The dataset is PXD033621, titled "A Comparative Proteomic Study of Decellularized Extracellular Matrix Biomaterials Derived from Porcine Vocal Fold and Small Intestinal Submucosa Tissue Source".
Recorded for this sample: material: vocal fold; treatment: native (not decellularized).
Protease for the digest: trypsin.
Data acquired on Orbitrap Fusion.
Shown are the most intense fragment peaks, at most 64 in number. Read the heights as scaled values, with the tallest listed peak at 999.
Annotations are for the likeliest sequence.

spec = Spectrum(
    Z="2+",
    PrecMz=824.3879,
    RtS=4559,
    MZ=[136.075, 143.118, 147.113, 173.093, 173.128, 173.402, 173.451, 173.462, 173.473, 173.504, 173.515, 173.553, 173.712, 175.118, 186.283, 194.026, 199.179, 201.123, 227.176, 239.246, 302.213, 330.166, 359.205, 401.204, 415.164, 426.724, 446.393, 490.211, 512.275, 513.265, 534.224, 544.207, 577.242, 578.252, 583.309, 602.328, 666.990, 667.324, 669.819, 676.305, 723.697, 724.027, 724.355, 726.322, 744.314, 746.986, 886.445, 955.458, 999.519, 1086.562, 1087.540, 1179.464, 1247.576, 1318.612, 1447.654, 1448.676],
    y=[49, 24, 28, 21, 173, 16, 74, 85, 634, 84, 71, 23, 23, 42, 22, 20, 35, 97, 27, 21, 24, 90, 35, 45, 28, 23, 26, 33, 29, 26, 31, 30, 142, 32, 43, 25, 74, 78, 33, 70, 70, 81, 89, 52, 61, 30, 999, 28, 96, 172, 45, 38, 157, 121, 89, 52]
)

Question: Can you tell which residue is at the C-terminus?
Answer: Arginine, written R.

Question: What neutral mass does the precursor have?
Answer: (m/z − 1.00728) × 2 = 1646.761 Da.

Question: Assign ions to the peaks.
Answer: 175.118: y1 +R | 490.211: y4 +GPC(+58.01) | 577.242: y5 +S | 676.305: y6 +V | 886.445: y8 +PI | 1086.562: y10 +SL | 1247.576: y11 +C(+58.01) | 1318.612: y12 +A | 1447.654: y13 +E | 201.123: b2 +TV | 330.166: b3 +E | 401.204: b4 +A | 544.207: b5-H2O | 173.128: a2

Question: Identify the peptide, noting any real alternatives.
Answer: TVEAC(+58.01)SLPIVSGPC(+58.01)R
Assignment confidence: 99%

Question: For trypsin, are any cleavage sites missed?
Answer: No site was missed.

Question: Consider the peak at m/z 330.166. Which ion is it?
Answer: m/z 330.166 represents b3, namely the first 3 residues (TVE), charge 1+.

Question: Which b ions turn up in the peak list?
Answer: b2, b3 and b4.

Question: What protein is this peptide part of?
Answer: Protein AMBP (AMBP, P04366), residues 268 to 282 (not unique: other genes encoding it, 2).